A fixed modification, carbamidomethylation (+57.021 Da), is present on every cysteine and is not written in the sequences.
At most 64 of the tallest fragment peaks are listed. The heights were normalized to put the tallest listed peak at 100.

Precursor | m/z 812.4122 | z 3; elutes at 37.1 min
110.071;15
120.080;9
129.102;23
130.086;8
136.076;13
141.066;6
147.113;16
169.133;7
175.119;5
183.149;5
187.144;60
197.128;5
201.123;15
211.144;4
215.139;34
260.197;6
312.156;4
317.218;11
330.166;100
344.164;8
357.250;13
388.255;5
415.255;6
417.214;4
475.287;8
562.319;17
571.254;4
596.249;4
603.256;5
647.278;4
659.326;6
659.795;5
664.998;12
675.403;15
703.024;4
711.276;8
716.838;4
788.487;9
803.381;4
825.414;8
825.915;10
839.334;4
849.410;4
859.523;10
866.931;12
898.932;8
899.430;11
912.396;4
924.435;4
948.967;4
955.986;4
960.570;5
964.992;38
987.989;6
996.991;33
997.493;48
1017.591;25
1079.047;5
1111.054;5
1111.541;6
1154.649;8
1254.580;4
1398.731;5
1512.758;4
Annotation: no assignments
Peptide: none found
Precursor neutral mass: 2434.215 Da

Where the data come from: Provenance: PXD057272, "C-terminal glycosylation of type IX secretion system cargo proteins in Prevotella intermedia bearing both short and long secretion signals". The sample is from Prevotella intermedia ATCC 25611 = DSM 20706. Experimental condition: strain: ATCC 25611; medium: brain-heart infusion and tryptic soy broth with hemin, vitamin K and cysteine; time: 24 h growth. The proteins were cleaved with trypsin. The instrument used was Orbitrap Fusion Lumos.